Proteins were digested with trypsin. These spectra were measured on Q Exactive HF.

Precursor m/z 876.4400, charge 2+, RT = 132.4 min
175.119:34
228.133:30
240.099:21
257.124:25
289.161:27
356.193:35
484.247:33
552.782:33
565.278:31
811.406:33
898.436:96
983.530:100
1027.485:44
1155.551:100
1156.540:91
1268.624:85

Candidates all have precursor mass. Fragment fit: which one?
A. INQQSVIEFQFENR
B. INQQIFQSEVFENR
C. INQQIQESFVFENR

Best fit: C

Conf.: near certain
Ion assignments: 175.119 (y1); 228.133 (b2); 257.124 (internal QQ); 289.161 (y2); 356.193 (b3); 484.247 (b4); 565.278 (y4); 811.406 (y6); 898.436 (y7); 1027.485 (y8); 1155.551 (y9); 1268.624 (y10)